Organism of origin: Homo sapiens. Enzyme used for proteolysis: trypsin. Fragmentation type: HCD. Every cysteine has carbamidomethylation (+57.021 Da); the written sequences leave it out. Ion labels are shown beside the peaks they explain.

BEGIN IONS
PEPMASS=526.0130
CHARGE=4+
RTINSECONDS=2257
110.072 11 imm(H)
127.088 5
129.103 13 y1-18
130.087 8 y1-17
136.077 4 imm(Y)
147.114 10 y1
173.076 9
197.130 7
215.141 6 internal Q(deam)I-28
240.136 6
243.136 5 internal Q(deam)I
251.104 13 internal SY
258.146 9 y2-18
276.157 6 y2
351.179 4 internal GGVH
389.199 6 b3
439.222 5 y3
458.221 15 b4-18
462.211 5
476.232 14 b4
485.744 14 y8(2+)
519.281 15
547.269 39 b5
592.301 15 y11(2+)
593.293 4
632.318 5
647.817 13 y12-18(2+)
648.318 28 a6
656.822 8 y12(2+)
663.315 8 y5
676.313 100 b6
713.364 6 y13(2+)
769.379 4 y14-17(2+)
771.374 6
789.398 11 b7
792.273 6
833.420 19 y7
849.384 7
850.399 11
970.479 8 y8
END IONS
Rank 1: RTMSAQ(deam)IEGGVHGLHSYEK
Confidence in the match: confident, 99%
PTMs: deamidation on Q6 | Chemical formula: C89H141N27O30S | Mass error: +8.1 ppm | Share of listed intensity explained: 82% | Protein: Inosine-5'-monophosphate dehydrogenase 1 (IMPDH1, P20839) | Position in protein: 493-511 | Taxon: Homo sapiens | Neutral mass: 2100.023 Da | Order taken from the database: R1-M3, G9-V11, G13-L14, H15-S16